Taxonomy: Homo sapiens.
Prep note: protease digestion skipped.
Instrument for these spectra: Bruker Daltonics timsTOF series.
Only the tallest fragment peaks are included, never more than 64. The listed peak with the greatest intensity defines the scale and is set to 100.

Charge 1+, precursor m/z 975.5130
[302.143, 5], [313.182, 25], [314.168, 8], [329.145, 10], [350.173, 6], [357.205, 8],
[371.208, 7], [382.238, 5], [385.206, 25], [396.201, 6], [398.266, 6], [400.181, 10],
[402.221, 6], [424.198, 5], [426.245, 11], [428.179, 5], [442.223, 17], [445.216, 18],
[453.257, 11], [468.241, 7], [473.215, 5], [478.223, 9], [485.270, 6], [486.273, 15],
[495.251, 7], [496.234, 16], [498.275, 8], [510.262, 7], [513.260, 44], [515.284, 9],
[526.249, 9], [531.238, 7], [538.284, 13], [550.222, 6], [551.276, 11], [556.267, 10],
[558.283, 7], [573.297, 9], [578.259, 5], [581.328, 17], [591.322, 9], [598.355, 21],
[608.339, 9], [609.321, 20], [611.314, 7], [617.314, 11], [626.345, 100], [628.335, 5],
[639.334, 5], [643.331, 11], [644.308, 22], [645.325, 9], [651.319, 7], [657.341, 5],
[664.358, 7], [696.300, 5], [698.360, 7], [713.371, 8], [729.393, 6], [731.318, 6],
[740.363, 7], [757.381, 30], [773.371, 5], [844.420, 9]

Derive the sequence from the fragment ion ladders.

The uncharged mass of the precursor at m/z 975.5130 (1+) is 974.506 Da.

The b ions, taken from the N-terminus, build up from a proton (1.007):
b(n) 314.168: +313.161 = a gap that this step does not resolve
b(n) 385.206: +71.038 = A
b(n) 513.260: +128.054 = Q
b(n) 626.345: +113.085 = L/I
b(n) 757.381: +131.036 = M
b(n) 844.420: +87.039 = S
Step from the final b ion to the whole peptide (MH+ - H2O): 113.08 = L/I

These steps get as far as [gap 313.161]AQLMSL, leaving the gaps open. Each L may be isoleucine.

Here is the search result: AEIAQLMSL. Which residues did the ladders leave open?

- AEI: calculated 313.164, observed 313.161
The peptide's calculated mass is 974.511 Da.

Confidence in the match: 95%
What each peak is:
- int. IAQ, 313.182
- b3, 314.168
- y3, 350.173
- a4, 357.205
- b4, 385.206
- int. EIAQ, 442.223
- a5, 485.270
- b5-H2O, 495.251
- b5-NH3, 496.234
- b5, 513.260
- y5-H2O, 573.297
- y5, 591.322
- a6, 598.355
- b6-H2O, 608.339
- b6-NH3, 609.321
- b6, 626.345
- y6-NH3, 645.325
- a7, 729.393
- b7-NH3, 740.363
- b7, 757.381
- b8, 844.420